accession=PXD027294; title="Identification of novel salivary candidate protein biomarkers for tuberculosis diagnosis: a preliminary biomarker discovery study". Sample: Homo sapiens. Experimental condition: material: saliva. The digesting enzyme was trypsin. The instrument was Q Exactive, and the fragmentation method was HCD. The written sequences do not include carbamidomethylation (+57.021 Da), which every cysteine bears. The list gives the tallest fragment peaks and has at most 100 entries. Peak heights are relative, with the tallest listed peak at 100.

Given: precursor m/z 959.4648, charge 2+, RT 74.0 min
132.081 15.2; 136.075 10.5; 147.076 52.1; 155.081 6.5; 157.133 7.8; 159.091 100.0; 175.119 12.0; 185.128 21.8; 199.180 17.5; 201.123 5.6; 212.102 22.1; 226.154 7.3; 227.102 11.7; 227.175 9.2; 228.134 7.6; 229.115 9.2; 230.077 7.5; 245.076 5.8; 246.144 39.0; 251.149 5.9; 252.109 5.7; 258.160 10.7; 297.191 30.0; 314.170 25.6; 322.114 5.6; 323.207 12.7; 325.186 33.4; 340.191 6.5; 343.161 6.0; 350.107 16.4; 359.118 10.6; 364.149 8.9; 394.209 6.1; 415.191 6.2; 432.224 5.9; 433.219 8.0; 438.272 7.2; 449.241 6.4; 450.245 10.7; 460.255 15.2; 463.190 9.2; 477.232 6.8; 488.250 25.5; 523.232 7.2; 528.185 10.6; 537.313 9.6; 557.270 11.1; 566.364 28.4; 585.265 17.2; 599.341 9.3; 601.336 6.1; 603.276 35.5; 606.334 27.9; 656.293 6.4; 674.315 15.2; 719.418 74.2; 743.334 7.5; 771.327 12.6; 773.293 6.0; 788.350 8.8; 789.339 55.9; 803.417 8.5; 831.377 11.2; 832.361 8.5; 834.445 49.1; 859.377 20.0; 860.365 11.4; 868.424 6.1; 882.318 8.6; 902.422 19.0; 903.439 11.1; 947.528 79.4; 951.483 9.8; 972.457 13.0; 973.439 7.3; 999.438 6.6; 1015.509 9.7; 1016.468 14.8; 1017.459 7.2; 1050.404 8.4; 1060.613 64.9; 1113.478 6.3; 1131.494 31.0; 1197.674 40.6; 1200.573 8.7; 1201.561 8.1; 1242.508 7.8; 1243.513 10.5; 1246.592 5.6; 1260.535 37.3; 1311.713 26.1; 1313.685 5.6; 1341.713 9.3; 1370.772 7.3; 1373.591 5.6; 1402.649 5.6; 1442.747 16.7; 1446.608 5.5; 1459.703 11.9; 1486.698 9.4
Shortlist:
1. IIPGGIYDADLNDEWVQ | 85%
Modifications: none
Explained intensity: 17%
Backbone bonds with an ion: 6 of 16
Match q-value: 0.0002
Protein match: Cystatin-S (CST4, P01036)
Observed mass: 1916.915 Da
Termini: one end was not made by the enzyme
Fragment ions:
136.08	immonium Y
147.08	y1
159.09	immonium W
199.18	a2
227.18	b2
228.13	y2-H2O
229.12	y2-NH3
246.14	y2
432.22	y3
438.27	b5
1015.51	b10
1486.70	b14